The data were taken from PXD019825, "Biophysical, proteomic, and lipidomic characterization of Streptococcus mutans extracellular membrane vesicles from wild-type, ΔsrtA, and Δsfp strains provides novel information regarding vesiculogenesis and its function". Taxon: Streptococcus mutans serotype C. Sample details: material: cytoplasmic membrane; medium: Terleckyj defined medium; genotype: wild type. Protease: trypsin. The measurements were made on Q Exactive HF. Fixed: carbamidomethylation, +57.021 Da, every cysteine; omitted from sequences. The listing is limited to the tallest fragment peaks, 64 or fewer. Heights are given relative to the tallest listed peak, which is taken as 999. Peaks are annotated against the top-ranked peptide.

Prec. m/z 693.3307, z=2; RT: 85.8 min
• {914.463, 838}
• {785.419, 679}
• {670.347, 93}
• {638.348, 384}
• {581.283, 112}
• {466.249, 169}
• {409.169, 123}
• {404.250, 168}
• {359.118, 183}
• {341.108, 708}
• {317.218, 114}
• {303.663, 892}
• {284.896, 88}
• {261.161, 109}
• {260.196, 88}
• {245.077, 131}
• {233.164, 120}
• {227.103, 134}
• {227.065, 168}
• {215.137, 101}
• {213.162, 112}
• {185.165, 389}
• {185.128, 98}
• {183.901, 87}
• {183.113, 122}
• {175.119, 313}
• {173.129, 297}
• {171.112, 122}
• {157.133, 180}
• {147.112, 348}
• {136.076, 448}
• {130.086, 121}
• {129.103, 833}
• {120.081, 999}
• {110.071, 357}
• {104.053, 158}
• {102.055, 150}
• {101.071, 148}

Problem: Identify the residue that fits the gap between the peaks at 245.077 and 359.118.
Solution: Delta = 114.041; match: asparagine (N) (residue mass 114.043).

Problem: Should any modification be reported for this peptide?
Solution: No modifications to list.

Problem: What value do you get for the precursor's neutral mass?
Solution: Evaluating 2 × (m/z − 1.00728) gives 1384.647 Da.

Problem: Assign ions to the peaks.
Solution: 147.112 [y1], 260.196 [y2], 317.218 [y3], 404.250 [y4], 638.348 [y6], 785.419 [y7], 914.463 [y8], 245.077 [b2], 359.118 [b3], 129.103 [y1-H2O], 130.086 [y1-NH3], 227.065 [b2-H2O], 341.108 [b3-H2O], 102.055 [a1], 171.112 [internal-GL], 120.081 [imm. F]

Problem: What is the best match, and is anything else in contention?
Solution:
- EDNLEFSFSGLK (confident)

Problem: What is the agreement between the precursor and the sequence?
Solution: Referenced to the computed m/z of 693.3328, the error is -3.0 ppm.

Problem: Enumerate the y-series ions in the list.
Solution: y1, y2, y3, y4, y6, y7 and y8.

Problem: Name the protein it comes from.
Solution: tRNA N6-adenosine threonylcarbamoyltransferase (tsaD, Q8DVT0), residues 205 to 216.